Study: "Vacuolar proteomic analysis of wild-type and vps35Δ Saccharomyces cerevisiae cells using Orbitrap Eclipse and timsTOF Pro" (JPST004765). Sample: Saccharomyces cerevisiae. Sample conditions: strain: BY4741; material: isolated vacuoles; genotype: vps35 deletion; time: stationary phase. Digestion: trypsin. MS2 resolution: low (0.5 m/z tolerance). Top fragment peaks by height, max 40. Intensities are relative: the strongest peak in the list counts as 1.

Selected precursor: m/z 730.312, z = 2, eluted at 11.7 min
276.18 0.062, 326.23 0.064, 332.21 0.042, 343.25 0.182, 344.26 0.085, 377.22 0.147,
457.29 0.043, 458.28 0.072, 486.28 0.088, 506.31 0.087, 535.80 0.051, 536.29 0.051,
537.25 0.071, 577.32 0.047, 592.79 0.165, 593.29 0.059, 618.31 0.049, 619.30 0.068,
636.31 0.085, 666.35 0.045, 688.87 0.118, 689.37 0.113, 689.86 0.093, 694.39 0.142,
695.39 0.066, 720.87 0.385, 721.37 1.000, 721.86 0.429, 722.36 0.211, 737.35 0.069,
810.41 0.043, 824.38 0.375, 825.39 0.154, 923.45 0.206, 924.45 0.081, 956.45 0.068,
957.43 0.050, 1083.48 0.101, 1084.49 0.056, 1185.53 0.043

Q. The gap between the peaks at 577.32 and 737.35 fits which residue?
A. It works out to 160.03, which fits cysteine (C) with carbamidomethylation (residue mass 160.03).

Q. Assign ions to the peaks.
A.
y5	577.32
y6	737.35
y7	824.38
y8	923.45
y9	1083.48
y10(2+)	592.79
b3	276.18
b4	377.22
b5	537.25
b6	636.31
b6-H2O	618.31
precursor-H2O(2+)	721.37
y7 13C	825.39
y8 13C	924.45
y9 13C	1084.49

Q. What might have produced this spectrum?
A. GFATC[Carbamidomethyl]VSC[Carbamidomethyl]DSEVK, very high

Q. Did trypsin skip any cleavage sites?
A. None.

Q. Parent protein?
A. Probable ERAD-associated E3 ubiquitin-protein ligase ASI1 (ASI3, P53983), residues 656 to 668.